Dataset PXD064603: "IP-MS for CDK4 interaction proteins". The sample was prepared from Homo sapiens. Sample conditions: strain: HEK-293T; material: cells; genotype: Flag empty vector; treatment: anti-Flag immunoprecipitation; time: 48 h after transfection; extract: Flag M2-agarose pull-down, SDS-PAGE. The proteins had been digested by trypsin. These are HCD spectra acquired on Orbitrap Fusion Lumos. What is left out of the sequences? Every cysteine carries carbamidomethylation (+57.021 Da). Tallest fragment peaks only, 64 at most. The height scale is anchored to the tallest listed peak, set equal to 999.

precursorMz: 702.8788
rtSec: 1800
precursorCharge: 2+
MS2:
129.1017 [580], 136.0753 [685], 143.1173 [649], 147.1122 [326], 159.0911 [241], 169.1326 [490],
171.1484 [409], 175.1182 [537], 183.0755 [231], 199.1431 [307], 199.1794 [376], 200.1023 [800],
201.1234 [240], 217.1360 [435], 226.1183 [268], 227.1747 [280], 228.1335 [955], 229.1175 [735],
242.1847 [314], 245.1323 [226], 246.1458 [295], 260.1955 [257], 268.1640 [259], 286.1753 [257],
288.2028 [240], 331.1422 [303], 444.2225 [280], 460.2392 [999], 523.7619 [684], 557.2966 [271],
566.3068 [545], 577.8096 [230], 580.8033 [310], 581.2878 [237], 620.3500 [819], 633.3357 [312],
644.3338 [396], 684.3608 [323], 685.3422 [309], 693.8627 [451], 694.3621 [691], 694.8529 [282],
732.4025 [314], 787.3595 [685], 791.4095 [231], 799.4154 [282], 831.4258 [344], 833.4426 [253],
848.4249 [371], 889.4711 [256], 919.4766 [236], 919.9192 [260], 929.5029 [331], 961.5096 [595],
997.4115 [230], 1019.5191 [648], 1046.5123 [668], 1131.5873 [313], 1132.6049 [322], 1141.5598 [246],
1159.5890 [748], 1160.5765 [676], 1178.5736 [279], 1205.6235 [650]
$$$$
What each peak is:
183.0755  b2-NH3
200.1023  b2
228.1335  y2-H2O
229.1175  y2-NH3
246.1458  y2
331.1422  b3
444.2225  b4
523.7619  b10(2+)
557.2966  y6-NH3
581.2878  b5
644.3338  b12(2+)
693.8627  precursor-H2O(2+)
694.3621  b6
831.4258  b7
961.5096  y9
1046.5123  b10
1159.5890  b11
1205.6235  y11
Proposed sequence: AQMLHLHGTGIQV (strong, 90%)
Calculated mass: 1403.7344 Da
Explained intensity: 35%
Backbone bonds with an ion: 9 of 12
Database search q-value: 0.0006
Protein match: Ephrin type-A receptor 7 (EPHA7, Q15375)
Location: 986-998
Order not fixed by the main ion series: A1-Q2, G8-G10